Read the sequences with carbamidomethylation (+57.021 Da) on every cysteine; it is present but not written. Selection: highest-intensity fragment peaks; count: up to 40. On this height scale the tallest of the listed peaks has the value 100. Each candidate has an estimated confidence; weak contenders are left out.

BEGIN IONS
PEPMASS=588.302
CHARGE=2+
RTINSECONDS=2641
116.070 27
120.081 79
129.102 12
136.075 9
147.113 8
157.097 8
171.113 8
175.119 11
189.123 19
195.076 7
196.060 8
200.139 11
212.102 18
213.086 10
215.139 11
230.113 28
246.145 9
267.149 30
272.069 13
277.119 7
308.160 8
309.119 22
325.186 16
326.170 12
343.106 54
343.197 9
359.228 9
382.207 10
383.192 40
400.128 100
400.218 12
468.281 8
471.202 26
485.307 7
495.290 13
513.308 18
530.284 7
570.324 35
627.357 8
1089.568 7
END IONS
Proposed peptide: VSGIHWWYK, speculative
Measured neutral mass: 1174.589 Da
Fragment matches: {"147.11": "y(1)", "129.10": "y(1)-18", "136.08": "imm(Y)"}

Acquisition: The sample: organism: Glycine max; material: soybean protein isolate; extract: alkaline extraction, acid precipitation, soluble at pH 7.2, ultrafiltration 3 kDa. Proteins were cut into peptides with trypsin. Precursors were fragmented using HCD; instrument: Orbitrap Exploris 480.